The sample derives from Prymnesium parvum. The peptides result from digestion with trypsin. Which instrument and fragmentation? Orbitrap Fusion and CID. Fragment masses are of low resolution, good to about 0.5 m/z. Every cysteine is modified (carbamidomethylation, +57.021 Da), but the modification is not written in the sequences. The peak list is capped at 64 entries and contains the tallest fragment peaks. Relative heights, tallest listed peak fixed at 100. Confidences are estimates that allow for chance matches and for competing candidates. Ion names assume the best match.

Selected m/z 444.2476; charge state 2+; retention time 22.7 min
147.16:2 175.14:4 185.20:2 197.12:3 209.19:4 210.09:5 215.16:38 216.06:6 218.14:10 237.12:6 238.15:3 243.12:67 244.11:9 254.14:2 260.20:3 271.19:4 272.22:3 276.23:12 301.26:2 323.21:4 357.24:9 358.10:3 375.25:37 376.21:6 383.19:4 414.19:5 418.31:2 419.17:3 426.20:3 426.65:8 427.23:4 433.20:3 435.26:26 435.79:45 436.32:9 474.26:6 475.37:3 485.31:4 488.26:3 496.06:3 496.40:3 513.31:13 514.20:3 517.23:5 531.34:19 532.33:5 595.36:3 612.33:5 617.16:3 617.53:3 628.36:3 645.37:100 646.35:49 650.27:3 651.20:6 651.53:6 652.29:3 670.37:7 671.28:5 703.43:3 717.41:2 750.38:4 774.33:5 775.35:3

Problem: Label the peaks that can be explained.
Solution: {"645.37": "y6", "243.12": "b2", "646.35": "y6 13C", "215.16": "a2", "375.25": "y3", "435.26": "parent-H2O²⁺", "531.34": "y5", "513.31": "b5", "276.23": "y2", "357.24": "b3 or y3-H2O", "474.26": "y4", "376.21": "y3 13C", "532.33": "y5 13C", "414.19": "b4", "612.33": "b6", "175.14": "y1", "485.31": "a5", "628.36": "y6-NH3", "514.20": "b5 13C", "595.36": "b6-NH3"}

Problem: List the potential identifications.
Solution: LENGVVTR
Estimated confidence: high

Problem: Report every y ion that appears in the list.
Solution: y1, y2, y3, y4, y5 and y6.

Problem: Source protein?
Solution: HIG1 domain-containing protein (AB1Y20_001043, A0AB34KCE9), residues 130 to 137.

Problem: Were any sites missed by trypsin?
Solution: No site was missed.

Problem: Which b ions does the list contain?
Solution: b2, b4, b5 and b6.